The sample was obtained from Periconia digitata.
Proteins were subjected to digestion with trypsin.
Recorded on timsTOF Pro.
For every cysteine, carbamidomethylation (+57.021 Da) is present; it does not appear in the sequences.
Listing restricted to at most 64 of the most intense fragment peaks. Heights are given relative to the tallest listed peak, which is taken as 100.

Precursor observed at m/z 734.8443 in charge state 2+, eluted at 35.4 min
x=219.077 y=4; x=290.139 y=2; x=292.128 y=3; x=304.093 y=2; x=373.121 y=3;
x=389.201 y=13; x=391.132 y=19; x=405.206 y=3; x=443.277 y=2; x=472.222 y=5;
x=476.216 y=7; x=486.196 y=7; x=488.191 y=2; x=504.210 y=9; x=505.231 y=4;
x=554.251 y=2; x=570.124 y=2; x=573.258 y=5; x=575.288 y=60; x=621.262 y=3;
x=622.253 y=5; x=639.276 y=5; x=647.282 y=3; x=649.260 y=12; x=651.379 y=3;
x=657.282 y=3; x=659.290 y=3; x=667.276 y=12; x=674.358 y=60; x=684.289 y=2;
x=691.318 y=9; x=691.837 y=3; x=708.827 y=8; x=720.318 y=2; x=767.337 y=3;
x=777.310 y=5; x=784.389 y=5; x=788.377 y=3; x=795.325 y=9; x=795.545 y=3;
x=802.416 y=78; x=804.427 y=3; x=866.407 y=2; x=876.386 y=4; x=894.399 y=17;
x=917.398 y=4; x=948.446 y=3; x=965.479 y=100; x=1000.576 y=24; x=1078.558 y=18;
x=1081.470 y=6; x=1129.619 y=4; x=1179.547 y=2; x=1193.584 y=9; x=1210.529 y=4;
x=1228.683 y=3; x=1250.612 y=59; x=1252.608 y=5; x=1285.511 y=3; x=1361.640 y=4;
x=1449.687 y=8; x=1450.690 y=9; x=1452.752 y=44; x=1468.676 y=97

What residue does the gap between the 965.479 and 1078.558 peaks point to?
That is a gap of 113.079, so it matches leucine or isoleucine (L/I) (residue mass 113.084).

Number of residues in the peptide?
It has 12 residues.

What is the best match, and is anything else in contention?
SMGDLYQVWVDR
Certainty: 99%
Other contenders: n/a

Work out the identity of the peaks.
219.077 -> b2; 290.139 -> y2; 292.128 -> YQ internal; 304.093 -> MGD internal; 373.121 -> b4-H2O; 391.132 -> b4; 476.216 -> a5; 486.196 -> b5-H2O; 504.210 -> b5; 575.288 -> y4; 639.276 -> a6; 649.260 -> b6-H2O; 667.276 -> b6; 674.358 -> y5; 691.318 -> y11 2+; 767.337 -> a7; 777.310 -> b7-H2O; 795.325 -> b7; 802.416 -> y6; 866.407 -> a8; 876.386 -> b8-H2O; 894.399 -> b8; 948.446 -> y7-NH3; 965.479 -> y7; 1078.558 -> y8; 1179.547 -> b10; 1193.584 -> y9; 1250.612 -> y10; 1468.676 -> p

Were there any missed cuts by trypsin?
Zero.

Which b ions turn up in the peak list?
b2, b4, b5, b6, b7, b8 and b10.

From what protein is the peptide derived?
Beta-hexosaminidase (PDIGIT_LOCUS11909, A0A9W4UMM9), residues 374 to 385.

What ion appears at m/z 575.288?
m/z 575.288, ion y4, the last 4 residues (WVDR), charge 1+.